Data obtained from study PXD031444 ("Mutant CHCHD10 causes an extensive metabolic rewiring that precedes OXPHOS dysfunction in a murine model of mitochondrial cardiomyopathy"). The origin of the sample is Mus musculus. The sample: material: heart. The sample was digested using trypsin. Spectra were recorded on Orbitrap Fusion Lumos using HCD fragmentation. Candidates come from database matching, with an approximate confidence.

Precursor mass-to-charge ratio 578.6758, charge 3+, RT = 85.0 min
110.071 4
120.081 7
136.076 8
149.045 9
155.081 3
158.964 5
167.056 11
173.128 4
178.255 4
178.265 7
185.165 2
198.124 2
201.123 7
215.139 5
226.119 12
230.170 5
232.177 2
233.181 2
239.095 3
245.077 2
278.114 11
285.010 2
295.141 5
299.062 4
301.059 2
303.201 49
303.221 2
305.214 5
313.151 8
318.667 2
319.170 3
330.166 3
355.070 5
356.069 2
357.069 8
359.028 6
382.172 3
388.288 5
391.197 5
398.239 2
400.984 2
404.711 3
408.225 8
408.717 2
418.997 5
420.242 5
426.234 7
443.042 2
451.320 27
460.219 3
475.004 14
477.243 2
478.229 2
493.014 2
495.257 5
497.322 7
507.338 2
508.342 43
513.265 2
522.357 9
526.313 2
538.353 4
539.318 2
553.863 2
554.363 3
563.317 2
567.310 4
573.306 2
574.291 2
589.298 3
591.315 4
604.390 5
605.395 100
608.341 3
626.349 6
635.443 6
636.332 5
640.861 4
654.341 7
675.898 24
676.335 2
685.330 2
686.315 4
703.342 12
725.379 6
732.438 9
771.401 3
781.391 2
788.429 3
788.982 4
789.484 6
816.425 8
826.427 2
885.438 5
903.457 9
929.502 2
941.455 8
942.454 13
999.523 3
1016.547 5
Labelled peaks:
mz,ion
451.320,y1+ +K[TMTpro]
508.342,y2+ +G
605.395,y3+ +P
303.201,y3++
201.123,b2+ +LS
426.234,b4+ +PQ
513.265,b5+ +S
626.349,b6+ +I
903.457,b8+ +YN
1016.547,b9+ +L
408.225,b4-H2O+
495.257,b5-H2O+
608.341,b6-H2O+
771.401,b7-H2O+
885.438,b8-H2O+
999.523,b9-NH3+
173.128,a2+
398.239,a4+
155.081,internal PG
198.124,internal PQ-CO
226.119,internal PQ
278.114,internal YN
295.141,internal SPQ-H2O
313.151,internal SPQ
391.197,internal IYN
478.229,internal SIYN
589.298,internal PQSIY
703.342,internal PQSIYN
136.076,Y immonium
305.214,whole tag
Peptide call: LSPQSIYNLLPGK[TMTpro], 99%
Mods: a TMTpro tag on K13
Formula: C74[13C]7H133N17[15N]2O22
Error: +0.4 ppm
Matched intensity: 53%
Taxon: Mus musculus